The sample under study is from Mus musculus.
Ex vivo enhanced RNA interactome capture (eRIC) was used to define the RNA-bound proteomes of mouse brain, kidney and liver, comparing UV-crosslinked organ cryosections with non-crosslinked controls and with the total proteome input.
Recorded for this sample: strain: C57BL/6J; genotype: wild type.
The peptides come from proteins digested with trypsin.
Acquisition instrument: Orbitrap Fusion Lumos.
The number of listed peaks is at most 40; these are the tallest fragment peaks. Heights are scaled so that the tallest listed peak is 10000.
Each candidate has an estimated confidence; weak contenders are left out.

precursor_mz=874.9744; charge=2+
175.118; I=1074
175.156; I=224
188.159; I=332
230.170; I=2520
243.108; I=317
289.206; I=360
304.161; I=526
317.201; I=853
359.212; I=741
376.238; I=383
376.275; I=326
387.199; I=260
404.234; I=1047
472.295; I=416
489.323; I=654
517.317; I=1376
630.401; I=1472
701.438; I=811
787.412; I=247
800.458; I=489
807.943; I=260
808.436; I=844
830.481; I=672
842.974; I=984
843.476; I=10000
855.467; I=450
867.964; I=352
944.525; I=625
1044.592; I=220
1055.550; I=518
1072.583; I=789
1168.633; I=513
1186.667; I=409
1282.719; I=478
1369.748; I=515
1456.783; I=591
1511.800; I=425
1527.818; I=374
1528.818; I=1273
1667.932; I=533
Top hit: [+229.1629]-SSLLAENQILM[+15.9949]ER
Certainty: very high
PTMs: a TMT 6/10/11-plex tag on the N-terminus and oxidation on M11 | Formula: C71[13C]4H130N19[15N]O25S | Precursor error: +0.1 ppm | Matched intensity: 46% | Backbone bonds with an ion: 10 of 12 | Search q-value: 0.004 | Observed mass: 1747.934 Da
Fragment annotation:
y1	175.118
intact tag	230.170
a1	289.206
y2	304.161
b1	317.201
a2	376.238
y3-64	387.199
b2	404.234
a3	489.323
b3	517.317
b4	630.401
b5	701.438
y6-18	787.412
b6	830.481
p-64^2	842.974
y7-64	855.467
b7	944.525
a8	1044.592
b8-17	1055.550
b8	1072.583
b9-17	1168.633